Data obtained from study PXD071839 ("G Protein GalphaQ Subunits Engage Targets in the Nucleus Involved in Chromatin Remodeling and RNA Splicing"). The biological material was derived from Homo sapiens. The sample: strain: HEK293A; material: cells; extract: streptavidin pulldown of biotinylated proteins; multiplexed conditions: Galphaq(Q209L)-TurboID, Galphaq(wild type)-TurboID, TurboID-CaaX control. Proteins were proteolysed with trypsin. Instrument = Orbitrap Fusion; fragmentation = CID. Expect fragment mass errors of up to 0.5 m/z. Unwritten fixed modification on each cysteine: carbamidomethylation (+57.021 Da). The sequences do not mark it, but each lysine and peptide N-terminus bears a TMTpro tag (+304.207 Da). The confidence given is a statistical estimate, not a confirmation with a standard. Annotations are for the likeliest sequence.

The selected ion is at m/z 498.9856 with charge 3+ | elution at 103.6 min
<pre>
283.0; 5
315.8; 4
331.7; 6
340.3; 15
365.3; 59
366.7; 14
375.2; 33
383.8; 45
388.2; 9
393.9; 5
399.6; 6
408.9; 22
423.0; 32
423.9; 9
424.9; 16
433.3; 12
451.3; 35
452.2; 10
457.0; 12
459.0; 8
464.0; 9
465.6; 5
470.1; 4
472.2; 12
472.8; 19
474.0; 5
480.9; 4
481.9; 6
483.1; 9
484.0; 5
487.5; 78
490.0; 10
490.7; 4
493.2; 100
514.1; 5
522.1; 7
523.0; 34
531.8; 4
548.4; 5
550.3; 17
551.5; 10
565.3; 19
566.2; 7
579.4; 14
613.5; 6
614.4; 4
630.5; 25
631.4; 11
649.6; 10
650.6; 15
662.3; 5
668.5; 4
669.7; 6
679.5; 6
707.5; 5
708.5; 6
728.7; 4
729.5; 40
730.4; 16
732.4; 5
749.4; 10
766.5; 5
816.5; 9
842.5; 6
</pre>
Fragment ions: 451.3 -> y1+ +K | 565.3 -> y2+ +N | 679.5 -> y3+ +N | 340.3 -> y3++ | 766.5 -> y4+ +S | 383.8 -> y4++ | 490.0 -> y6++ +IV | 630.5 -> b3+ +VLI | 729.5 -> b4+ +V | 365.3 -> b4++ | 816.5 -> b5+ +S | 408.9 -> b5++ | 523.0 -> b7++ +NN | 457.0 -> b6-H2O++ | 433.3 -> y5++ or y1-H2O+ | 493.2 -> p-H2O+++ | 452.2 -> y1+ isotope | 566.2 -> y2+ isotope | 631.4 -> b3+ isotope | 730.4 -> b4+ isotope
Top hit: VLIVSNNK
Match probability: 99%
PTMs: only the fixed ones; Molecular formula: C55[13C]14H121N13[15N]4O18; Theoretical neutral mass: 1493.9427 Da; Explained intensity: 52%; Bond coverage: 6 of 7; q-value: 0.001; Source protein: Leucine-rich repeat and calponin homology domain-containing protein 4 (LRCH4, O75427); Observed mass: 1493.935 Da; Residues the ladder does not order: V1-L2